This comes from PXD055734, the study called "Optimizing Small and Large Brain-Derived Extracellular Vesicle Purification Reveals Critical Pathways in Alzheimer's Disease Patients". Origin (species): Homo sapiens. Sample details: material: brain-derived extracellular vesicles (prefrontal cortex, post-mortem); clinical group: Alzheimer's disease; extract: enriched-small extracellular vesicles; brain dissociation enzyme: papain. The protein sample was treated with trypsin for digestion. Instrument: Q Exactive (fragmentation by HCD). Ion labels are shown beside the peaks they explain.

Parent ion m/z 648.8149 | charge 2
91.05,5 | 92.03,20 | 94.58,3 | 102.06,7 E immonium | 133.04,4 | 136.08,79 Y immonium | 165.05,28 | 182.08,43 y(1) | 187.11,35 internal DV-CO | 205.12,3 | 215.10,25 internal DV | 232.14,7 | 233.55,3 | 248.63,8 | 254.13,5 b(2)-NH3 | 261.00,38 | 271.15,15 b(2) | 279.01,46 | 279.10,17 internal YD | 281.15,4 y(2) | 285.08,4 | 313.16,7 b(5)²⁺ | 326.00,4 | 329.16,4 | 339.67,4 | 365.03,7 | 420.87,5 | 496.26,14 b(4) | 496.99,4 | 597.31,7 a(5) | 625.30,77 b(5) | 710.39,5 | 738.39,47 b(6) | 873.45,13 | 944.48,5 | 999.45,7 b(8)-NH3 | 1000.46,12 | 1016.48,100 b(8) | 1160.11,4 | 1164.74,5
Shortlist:
1. RNPQELYDVY (99%)
Mods: none
Molecular formula: C58H85N15O19
Intensity explained: 67%
Backbone bonds with an ion: 6 of 9
Protein: Neurocan core protein (NCAN, O14594)
Taxon: Homo sapiens
Neutral mass: 1295.615 Da
Order not fixed by the main ion series: R1-N2, P3-Q4, Y7-D8